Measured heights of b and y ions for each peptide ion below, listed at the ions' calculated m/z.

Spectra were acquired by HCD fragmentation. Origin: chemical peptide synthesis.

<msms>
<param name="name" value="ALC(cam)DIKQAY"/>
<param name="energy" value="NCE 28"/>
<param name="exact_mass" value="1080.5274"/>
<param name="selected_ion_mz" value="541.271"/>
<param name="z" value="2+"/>
<mz>897.413 182.081 449.210 185.128 509.272 737.383 900.461 829.424 622.356 253.118 345.159 460.186 573.270 505.752 415.215 381.177 450.734 701.365 1010.498</mz>
<intensity>100 65 50 40 36 35 31 24 23 20 17 16 13 11 8 6 5 5 2</intensity>
<label>"y(7)+" "y(1)+" "y(7)++" "b(2)+" "y(4)+" "y(6)+" "b(8)+" "b(7)+" "y(5)+" "y(2)+" "b(3)+" "b(4)+" "b(5)+" "y(8)++" "b(7)++" "y(3)+" "b(8)++" "b(6)+" "y(8)+"</label>
</msms>

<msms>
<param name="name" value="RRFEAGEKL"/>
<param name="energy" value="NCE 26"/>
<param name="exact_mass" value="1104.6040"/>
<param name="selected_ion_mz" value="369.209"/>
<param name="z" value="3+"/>
<mz>487.762 423.714 359.193 132.102 295.164 260.197 330.682 446.261 517.298 846.422 157.108</mz>
<intensity>100 86 23 22 7 4 2 2 2 2 1</intensity>
<label>"b(8)++" "b(7)++" "b(6)++" "y(1)+" "b(4)++" "y(2)+" "b(5)++" "y(4)+" "y(5)+" "b(7)+" "b(2)++"</label>
</msms>

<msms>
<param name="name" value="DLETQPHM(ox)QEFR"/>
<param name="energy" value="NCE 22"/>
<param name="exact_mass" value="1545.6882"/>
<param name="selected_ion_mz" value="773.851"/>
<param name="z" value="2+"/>
<mz>960.436 595.275 716.338 358.161 587.267 659.796</mz>
<intensity>100 40 40 20 20 20</intensity>
<label>"y(7)+" "y(9)++" "y(11)++" "b(3)+" "b(5)+" "y(10)++"</label>
</msms>

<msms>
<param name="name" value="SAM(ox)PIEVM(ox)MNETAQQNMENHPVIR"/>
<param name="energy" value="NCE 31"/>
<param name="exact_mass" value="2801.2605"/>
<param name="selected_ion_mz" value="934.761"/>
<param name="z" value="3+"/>
<mz>484.324 175.119 306.112 1109.552 621.383 1237.611 159.076 735.426 864.469 1365.669 1436.706 1249.085 995.509 1537.754 288.203 1029.961 1144.017 1079.495 1780.839 769.381 890.923 387.271 718.857 516.249</mz>
<intensity>100 30 27 24 23 23 20 19 19 19 19 16 14 14 11 11 11 9 9 7 7 5 5 4</intensity>
<label>"y(4)+" "y(1)+" "b(3)+" "y(9)+" "y(5)+" "y(10)+" "b(2)+" "y(6)+" "y(7)+" "y(11)+" "y(12)+" "y(21)++" "y(8)+" "y(13)+" "y(2)+" "y(17)++" "y(19)++" "y(18)++" "y(15)+" "y(13)++" "y(15)++" "y(3)+" "y(12)++" "b(5)+"</label>
</msms>